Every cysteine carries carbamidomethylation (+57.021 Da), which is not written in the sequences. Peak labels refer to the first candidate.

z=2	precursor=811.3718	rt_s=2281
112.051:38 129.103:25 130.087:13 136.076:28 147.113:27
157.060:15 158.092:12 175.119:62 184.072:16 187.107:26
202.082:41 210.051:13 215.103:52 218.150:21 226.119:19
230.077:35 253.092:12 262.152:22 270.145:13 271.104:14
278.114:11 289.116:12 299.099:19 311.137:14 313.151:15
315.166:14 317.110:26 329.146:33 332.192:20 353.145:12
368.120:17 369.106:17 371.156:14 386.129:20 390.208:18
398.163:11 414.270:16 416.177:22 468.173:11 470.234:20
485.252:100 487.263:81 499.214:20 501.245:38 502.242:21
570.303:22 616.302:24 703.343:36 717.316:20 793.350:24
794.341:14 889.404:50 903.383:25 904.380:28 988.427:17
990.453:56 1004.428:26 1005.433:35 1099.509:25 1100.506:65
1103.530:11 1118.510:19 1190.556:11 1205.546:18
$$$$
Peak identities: nothing assigned
First choice: no confident match
Measured neutral mass: 1620.729 Da

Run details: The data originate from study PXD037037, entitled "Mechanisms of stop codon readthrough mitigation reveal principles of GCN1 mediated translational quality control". Species in the dataset: Caenorhabditis elegans and Homo sapiens. The study examines how metazoan cells clear proteins made by stop codon readthrough into the 3′UTR, involving the BAG6 chaperone complex and the ribosome collision sensor GCN1. Proteomics covers affinity pull-downs (GFP-Trap interactome and mRNA pull-down of a YFP reporter) from C. elegans and samples from human HEK293 cells. Peptides were generated by digestion with trypsin. Fragmentation by HCD; spectra measured on Q Exactive HF.